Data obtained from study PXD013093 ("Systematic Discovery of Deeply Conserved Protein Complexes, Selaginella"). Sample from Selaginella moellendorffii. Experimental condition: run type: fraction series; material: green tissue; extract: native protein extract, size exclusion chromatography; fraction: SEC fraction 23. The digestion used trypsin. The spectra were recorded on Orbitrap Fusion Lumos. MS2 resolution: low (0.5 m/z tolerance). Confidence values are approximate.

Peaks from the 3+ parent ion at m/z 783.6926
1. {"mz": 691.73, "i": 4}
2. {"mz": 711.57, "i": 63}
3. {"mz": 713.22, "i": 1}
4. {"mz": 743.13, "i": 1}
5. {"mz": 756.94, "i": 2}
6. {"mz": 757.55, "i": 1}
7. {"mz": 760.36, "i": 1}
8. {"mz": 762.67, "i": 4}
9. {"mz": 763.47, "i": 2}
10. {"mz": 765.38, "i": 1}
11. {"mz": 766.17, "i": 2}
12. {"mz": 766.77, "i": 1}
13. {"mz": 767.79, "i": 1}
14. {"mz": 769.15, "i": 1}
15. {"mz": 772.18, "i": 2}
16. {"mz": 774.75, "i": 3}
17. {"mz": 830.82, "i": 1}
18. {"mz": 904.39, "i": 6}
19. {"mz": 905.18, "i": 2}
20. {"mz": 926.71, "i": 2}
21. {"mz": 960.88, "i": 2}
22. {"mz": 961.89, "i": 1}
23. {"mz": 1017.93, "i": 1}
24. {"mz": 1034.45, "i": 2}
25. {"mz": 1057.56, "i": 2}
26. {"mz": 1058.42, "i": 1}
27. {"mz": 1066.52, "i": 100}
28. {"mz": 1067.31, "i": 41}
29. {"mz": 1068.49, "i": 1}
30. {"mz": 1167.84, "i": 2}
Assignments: no assignments
Interpretation: AM[Oxidation]PNIFM[Oxidation]FRPADGNETAGSYK - 90%
Intensity explained: 0%
Backbone bonds with an ion: 0 of 20
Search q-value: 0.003
Measured neutral mass: 2348.056 Da